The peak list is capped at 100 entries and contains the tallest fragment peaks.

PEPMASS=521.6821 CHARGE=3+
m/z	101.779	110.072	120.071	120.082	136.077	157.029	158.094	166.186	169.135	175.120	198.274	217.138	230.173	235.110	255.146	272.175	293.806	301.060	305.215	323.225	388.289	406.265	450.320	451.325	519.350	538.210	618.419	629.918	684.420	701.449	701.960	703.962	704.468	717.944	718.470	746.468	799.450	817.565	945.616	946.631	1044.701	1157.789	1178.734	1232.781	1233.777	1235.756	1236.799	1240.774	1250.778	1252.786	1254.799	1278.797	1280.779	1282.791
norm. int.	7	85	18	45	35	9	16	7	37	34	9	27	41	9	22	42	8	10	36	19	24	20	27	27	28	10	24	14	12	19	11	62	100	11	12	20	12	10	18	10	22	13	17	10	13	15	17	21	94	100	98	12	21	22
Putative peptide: (+304.21)-TIVQLK(+304.21)PR
Confidence: 99%
Formula: C59[13C]14H129N15[15N]4O17
From protein: Microtubule-actin cross-linking factor 1, isoforms 1/2/3/4 (Macf1, Q9QXZ0)
Protein positions: 854-861
Organism: Mus musculus
Observed mass: 1562.024 Da
Order not fixed by the main ion series: none
Ion assignments: y1-NH3+ (158.094), y1+ (175.120), y2-NH3+ (255.146), y2+ (272.175), cleaved tag (305.215), b1+ (406.265), b2+ (519.350), b3+ (618.419), y3+ (704.468), b4+ (746.468), y4+ (817.565), y5+ (945.616), y6+ (1044.701), y7+ (1157.789)

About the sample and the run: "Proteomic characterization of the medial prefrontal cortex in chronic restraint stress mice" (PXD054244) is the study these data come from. Sample species: Mus musculus. The sample: material: medial prefrontal cortex. Digestion protease: trypsin. The peptides were measured on Orbitrap Fusion Lumos.